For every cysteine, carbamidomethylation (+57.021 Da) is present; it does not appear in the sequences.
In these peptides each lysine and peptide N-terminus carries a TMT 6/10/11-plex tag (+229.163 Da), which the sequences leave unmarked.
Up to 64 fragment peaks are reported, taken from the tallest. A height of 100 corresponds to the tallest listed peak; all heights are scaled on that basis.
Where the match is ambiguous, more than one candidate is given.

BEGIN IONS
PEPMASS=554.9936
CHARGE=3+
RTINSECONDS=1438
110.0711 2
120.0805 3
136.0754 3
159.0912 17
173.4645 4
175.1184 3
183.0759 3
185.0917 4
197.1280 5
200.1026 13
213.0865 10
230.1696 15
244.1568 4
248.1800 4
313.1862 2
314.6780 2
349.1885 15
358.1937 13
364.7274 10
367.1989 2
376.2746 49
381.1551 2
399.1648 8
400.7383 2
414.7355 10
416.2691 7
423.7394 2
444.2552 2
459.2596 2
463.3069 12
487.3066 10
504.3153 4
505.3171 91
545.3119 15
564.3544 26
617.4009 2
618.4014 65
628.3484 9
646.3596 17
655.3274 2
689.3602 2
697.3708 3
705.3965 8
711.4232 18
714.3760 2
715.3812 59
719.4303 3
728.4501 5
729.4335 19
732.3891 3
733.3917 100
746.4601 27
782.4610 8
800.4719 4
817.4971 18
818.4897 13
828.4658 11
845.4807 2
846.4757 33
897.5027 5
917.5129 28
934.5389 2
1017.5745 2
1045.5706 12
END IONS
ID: SVETSIAQLEK
P(correct): 99%
Mods: only the fixed ones; Elemental formula: C67[13C]8H129N15[15N]2O24; Precursor mass error: -0.9 ppm; Share of listed intensity explained: 73%; Cleavages seen: 9 of 10; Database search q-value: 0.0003; Taxon: Chaetomium thermophilum; Order taken from the database: S1-V2
Assignments: int AQ (200.1026), whole tag (230.1696), y2-H2O++ (244.1568), int IAQ (313.1862), y4-H2O++ (364.7274), y1+ (376.2746), y5-NH3++ (400.7383), b2+ (416.2691), y2-H2O+ (487.3066), y2+ (505.3171), b3+ (545.3119), y3+ (618.4014), b4-H2O+ (628.3484), b4+ (646.3596), a5+ (705.3965), b5-H2O+ (715.3812), y4-H2O+ (728.4501), y4-NH3+ (729.4335), b5+ (733.3917), y4+ (746.4601), y5-NH3+ (800.4719), y5+ (817.4971), b6-H2O+ (828.4658), b6+ (846.4757), b7+ (917.5129), a8+ (1017.5745), b8+ (1045.5706)

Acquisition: The sample was prepared from Thermochaetoides thermophila. Proteolysis was carried out with trypsin. Fragmentation by HCD; spectra measured on Q Exactive Plus.